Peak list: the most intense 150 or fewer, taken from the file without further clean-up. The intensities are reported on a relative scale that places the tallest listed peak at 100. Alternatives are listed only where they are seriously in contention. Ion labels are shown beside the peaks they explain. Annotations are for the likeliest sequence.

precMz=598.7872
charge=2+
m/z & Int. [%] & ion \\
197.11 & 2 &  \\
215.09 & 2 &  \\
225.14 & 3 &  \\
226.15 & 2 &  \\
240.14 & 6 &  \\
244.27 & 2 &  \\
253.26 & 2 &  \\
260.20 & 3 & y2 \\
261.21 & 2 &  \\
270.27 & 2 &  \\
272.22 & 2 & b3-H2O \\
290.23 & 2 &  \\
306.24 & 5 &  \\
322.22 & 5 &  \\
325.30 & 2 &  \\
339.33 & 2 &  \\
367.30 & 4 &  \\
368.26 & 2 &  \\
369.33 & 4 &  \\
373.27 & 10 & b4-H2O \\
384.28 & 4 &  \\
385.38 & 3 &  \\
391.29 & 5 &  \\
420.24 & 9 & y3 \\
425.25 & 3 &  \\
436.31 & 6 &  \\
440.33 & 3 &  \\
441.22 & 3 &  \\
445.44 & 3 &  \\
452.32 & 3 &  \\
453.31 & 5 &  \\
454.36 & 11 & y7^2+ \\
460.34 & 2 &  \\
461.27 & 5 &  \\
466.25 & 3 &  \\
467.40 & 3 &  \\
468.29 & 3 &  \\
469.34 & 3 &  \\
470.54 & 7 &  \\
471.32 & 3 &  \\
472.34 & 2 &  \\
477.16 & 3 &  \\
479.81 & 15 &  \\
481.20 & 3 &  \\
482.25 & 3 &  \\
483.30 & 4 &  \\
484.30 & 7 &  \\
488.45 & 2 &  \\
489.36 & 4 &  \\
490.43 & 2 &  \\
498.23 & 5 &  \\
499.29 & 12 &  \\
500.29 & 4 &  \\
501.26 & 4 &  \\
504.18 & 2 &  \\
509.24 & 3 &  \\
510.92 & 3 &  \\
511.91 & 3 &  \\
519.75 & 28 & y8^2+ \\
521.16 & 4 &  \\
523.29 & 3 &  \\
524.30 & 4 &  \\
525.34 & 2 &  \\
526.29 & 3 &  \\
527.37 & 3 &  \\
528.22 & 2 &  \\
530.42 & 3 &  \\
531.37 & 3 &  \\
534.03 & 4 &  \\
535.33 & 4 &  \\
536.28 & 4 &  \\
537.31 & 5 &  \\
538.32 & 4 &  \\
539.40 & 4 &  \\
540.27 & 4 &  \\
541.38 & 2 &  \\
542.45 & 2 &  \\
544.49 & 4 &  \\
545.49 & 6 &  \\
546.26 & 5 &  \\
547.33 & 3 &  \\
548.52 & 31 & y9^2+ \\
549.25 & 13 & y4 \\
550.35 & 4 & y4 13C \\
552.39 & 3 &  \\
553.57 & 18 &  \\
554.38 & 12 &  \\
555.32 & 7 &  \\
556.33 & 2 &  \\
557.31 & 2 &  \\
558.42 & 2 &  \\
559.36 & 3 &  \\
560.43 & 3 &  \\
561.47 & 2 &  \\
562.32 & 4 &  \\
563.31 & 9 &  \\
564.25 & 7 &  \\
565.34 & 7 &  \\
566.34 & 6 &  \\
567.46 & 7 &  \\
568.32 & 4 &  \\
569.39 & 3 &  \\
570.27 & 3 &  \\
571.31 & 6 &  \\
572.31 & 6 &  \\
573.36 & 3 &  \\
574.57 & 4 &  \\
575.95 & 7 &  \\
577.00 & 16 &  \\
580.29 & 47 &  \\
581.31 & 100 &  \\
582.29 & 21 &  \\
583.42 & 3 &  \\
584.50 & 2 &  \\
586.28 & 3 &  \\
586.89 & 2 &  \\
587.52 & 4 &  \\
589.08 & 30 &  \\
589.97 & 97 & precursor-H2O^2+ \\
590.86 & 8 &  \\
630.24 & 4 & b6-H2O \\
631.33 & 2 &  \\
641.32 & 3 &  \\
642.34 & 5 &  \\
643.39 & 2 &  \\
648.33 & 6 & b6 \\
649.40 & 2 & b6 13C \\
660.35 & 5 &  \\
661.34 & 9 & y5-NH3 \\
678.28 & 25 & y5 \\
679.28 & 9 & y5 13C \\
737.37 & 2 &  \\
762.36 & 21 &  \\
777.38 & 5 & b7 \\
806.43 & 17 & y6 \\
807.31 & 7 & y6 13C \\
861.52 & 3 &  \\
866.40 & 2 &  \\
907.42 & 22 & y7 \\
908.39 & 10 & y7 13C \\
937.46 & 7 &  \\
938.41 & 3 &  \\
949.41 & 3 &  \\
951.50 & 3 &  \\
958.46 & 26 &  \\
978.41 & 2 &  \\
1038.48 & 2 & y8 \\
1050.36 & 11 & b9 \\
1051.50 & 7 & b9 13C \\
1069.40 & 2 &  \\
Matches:
1. TGMTKEEC(+57.02)LK (99%)
Modified residues: carbamidomethylation on C8
Calculated monoisotopic mass: 1195.5577 Da
Intensity explained: 32%
Bonds covered: 9 of 9
Observed mass: 1195.560 Da

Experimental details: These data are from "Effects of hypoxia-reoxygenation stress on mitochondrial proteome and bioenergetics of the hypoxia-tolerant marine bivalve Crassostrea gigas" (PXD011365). organism=Magallana gigas. The sample: material: gill mitochondria; extract: phosphoprotein-enriched mitochondrial proteins. Protein digestion was performed with trypsin. The fragment scans are low resolution (about ±0.5 m/z).